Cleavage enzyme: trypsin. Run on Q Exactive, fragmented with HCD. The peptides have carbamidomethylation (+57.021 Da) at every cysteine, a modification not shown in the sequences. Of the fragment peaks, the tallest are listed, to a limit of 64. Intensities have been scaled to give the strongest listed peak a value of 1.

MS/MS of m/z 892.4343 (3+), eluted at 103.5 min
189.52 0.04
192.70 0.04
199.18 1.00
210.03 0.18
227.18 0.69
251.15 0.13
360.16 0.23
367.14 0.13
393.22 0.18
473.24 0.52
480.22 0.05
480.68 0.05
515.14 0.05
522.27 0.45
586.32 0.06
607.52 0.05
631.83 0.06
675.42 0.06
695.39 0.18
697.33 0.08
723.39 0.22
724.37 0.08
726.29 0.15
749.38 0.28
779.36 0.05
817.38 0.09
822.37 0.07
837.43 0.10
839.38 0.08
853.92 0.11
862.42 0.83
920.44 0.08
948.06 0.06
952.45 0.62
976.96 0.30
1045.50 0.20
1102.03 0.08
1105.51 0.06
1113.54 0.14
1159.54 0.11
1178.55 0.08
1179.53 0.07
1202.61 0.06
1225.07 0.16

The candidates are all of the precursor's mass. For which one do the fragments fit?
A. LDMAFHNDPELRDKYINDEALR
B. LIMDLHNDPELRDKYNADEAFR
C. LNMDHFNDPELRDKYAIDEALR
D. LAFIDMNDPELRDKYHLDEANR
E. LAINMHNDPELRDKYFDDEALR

B, namely LIMDLHNDPELRDKYNADEAFR.

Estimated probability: 99%
Fragment matches:
a2+	199.18
b2+	227.18
int LH	251.15
int IMD	360.16
int HND	367.14
y3+	393.22
b4+	473.24
int DLHN	480.22
y4+	522.27
b5+	586.32
a6+	695.39
b6+	723.39
b12++	724.37
y12++	749.38
y7+	822.37
b7+	837.43
y14-NH3++	853.92
y14++	862.42
b8+	952.45
y16++	976.96
y17++	1045.50
y18++	1102.03
y9+	1113.54
y19++	1159.54
b10+	1178.55
y20++	1225.07